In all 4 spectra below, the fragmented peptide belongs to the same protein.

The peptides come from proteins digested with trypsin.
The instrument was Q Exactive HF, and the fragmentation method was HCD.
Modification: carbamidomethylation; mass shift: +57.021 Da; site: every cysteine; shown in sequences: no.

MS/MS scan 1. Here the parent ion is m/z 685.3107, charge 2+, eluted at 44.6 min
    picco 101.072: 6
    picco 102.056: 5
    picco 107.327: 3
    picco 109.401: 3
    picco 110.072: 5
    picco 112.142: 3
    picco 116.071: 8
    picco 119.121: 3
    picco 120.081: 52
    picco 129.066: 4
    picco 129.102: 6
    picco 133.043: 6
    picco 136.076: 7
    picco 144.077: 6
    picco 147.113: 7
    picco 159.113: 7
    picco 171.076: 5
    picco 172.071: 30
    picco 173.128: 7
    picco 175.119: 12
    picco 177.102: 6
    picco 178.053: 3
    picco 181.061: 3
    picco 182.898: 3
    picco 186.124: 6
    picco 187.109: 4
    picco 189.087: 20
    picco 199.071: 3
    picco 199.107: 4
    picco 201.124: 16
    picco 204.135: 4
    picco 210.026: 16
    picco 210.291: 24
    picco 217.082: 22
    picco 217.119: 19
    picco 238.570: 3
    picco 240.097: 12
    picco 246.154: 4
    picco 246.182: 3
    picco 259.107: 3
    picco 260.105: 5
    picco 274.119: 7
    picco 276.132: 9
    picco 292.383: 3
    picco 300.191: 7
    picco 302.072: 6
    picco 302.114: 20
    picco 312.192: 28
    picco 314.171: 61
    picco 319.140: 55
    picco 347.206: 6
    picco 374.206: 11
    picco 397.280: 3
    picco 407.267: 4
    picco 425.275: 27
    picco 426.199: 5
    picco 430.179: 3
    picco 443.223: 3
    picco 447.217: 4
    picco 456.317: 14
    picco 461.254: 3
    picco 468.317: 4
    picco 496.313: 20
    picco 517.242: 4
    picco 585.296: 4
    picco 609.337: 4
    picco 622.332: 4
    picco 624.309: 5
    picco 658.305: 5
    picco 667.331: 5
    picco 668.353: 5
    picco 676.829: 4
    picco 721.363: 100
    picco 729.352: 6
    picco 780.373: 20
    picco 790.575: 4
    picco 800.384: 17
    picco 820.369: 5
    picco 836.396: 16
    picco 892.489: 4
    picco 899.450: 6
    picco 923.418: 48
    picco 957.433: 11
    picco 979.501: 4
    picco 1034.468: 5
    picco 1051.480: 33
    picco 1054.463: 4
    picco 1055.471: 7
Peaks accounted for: y1 (175.119), y2 (246.154), y3 (347.206), y5 (624.309), y6 (721.363), y7 (836.396), y8 (923.418), y9 (1051.480), b2 (172.071), b3 (319.140), y9-NH3 (1034.468), y9-H2O^2+ (517.242), b3-NH3 (302.114), b4-NH3 (430.179), a2 (144.077), int FQ (276.132), Imm-Q (101.072), Imm-F (120.081), Imm-Y (136.076)
Interpretation: NGFQSDPYNTAR
Confidence in the match: 99%

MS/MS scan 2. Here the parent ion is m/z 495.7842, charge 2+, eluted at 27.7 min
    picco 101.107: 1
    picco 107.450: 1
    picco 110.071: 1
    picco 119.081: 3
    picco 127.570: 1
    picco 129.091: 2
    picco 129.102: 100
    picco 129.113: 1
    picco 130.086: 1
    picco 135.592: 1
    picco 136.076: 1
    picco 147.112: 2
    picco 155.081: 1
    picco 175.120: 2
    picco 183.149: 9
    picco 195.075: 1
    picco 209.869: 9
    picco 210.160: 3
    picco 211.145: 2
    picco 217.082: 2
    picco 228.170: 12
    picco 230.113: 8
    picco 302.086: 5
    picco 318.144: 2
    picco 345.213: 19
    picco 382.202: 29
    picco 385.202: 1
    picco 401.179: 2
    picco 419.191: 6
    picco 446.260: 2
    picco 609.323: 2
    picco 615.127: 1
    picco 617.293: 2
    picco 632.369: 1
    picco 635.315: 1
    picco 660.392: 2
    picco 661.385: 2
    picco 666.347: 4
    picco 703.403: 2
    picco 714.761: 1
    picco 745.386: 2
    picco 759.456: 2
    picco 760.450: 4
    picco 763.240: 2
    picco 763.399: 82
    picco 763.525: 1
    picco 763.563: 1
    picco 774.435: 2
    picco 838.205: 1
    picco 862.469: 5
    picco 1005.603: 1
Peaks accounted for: y1 (147.112), y3 (345.213), y4 (446.260), y5 (609.323), y6 (666.347), y7 (763.399), y7^2+ (382.202), y8 (862.469), b2 (228.170), y1-H2O (129.102), y1-NH3 (130.086), y7-H2O (745.386), b2-H2O (210.160), b2-NH3 (211.145), a1 (101.107), int PG (155.081), int PGY (318.144), int PGYT (419.191), int PGYTPT (617.293), Imm-Y (136.076)
Interpretation: KVPGYTPTK
Confidence in the match: 99%

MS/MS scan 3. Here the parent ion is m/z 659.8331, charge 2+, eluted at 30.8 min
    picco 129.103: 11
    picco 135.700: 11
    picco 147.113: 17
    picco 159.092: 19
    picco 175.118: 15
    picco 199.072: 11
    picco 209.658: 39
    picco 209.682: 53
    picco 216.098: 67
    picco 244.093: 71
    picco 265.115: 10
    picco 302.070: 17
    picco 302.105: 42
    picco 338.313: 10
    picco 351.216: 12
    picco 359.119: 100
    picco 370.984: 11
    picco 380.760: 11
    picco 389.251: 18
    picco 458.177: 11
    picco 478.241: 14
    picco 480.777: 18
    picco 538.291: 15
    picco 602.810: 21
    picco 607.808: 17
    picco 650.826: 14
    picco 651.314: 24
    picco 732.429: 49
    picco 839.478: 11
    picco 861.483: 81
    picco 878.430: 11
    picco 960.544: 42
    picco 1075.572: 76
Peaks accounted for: y1 (175.118), y3 (389.251), y6 (732.429), y7 (861.483), y8 (960.544), y8^2+ (480.777), y9 (1075.572), y9^2+ (538.291), y10^2+ (602.810), b2 (244.093), b3 (359.119), a2 (216.098), precursor-H2O^2+ (650.826), precursor-NH3^2+ (651.314)
Interpretation: NEDVETNKLTR
Confidence in the match: 99%

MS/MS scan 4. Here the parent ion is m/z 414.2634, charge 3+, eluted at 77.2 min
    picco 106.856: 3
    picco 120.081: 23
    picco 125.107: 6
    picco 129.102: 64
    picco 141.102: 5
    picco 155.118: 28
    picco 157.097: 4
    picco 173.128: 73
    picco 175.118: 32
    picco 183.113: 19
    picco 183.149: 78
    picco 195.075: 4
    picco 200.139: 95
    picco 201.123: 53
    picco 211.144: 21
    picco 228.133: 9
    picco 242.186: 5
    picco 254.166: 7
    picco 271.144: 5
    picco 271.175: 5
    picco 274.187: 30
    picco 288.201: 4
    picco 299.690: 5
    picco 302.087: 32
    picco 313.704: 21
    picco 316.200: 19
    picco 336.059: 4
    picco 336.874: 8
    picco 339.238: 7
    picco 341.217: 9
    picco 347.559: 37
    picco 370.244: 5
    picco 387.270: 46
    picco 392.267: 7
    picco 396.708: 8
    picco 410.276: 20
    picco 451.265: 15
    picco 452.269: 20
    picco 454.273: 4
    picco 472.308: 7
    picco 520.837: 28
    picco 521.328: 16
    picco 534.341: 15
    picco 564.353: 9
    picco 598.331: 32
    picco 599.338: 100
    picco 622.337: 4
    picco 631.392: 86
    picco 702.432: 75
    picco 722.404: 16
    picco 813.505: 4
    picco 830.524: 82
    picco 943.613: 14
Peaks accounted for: y1 (175.118), y2 (274.187), y3 (387.270), y4 (534.341), y5 (631.392), y5^2+ (316.200), y6 (702.432), y7 (830.524), y8 (943.613), y8^2+ (472.308), y9^2+ (520.837), y9^3+ (347.559), y10^2+ (564.353), b2 (201.123), y3-NH3 (370.244), y7-NH3 (813.505), b2-H2O (183.113), a2 (173.128), int PI-CO (183.149), int KA (200.139), int PI (211.144), int IK (242.186), int PIK (339.238), int PIKA (410.276), Imm-F (120.081)
Interpretation: LSPIKAPFIVR
Confidence in the match: 99%

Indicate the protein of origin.
Beta-xylosidase (BSQ49_02020, A0A3Q8CS91, Liquorilactobacillus hordei).

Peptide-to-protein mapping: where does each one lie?
KVPGYTPTK (63-71), NGFQSDPYNTAR (118-129), NEDVETNKLTR (284-294), LSPIKAPFIVR (366-376).

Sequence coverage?
In residues: 43 of 384, or 11%.